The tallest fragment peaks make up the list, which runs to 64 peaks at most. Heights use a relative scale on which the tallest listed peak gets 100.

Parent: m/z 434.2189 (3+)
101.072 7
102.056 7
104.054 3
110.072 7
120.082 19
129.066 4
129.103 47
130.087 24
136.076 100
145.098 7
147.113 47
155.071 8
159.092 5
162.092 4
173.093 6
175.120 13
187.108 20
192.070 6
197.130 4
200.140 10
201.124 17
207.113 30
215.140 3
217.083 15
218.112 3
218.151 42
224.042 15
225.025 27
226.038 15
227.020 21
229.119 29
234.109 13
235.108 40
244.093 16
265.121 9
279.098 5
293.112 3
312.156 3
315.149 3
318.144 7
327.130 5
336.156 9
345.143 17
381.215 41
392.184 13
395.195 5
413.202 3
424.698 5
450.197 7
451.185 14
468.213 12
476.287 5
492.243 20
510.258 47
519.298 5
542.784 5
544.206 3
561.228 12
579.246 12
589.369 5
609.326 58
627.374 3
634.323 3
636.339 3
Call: YATDQIVEYAK
Probability correct: 0.99
Modifications: none
Theoretical neutral mass: 1299.6347 Da
Error: +0.1 ppm
Share of listed intensity explained: 73%
Backbone bonds with an ion: 9 of 10
Taxon: Bacillus subtilis
Neutral mass: 1299.635 Da
Residues the ladder does not order: Y1-A2
Annotated peaks: 136.08 = imm(Y), 609.33 = y5, 147.11 = y1, 129.10 = y1-H2O, 510.26 = y4, 218.15 = y2, 381.22 = y3, 235.11 = b2, 207.11 = a2, 229.12 = int VE, 130.09 = y1-NH3, 492.24 = y4-H2O, 345.14 = int TDQ, 201.12 = y2-NH3, 244.09 = int DQ, 217.08 = int TD, 451.19 = b4, 392.18 = int VEY, 561.23 = b5-H2O, 579.25 = b5, 200.14 = y2-H2O, 336.16 = b3, 265.12 = int EY-CO, 102.06 = imm(E), 318.14 = b3-H2O, 145.10 = int AT-CO, 101.07 = imm(Q), 173.09 = int AT, 327.13 = int TDQ-H2O, 293.11 = int EY

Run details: The origin of the sample is Bacillus subtilis subsp. subtilis str. 168. The sample: strain: 168. Proteolysis was carried out with trypsin. Mass spectrometer used: Q Exactive.